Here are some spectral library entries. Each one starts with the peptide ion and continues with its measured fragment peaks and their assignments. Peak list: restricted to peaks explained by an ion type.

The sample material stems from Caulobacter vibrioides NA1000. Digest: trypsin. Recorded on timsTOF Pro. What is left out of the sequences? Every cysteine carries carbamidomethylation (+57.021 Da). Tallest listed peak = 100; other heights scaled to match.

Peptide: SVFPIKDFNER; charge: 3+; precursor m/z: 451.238
304.1605	5	y2
334.1778	7	b3
391.1965	5	internal-KDF
401.1820	5	y3-NH3
418.1989	8	y3
500.7641	6	y8-H2O²⁺
509.7726	35	y8²⁺
565.2683	41	y4
574.3027	9	y9-H2O²⁺
583.3084	5	y9²⁺
654.4023	4	b6-H2O
680.2982	39	y5
791.3770	13	y6-NH3
808.3901	100	y6
904.4609	3	y7-NH3
921.4778	21	y7
1018.5377	9	y8
P(correct): 0.99

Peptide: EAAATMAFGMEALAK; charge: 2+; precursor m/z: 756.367
254.1104	12	b3-H2O
286.1223	12	internal-ATM-H2O
304.1350	9	internal-ATM
325.1509	13	b4-H2O
331.2321	34	y3
426.1967	63	b5-H2O
444.2090	15	b5
531.3124	22	y5
557.2383	41	b6-H2O
575.2545	19	b6
628.2746	28	b7-H2O
662.3584	14	y6
719.3768	100	y7
866.4501	93	y8
937.4773	91	y9
1068.5260	44	y10
1169.5582	28	y11
1240.5990	7	y12
1293.6279	23	y13-H2O
P(correct): 0.99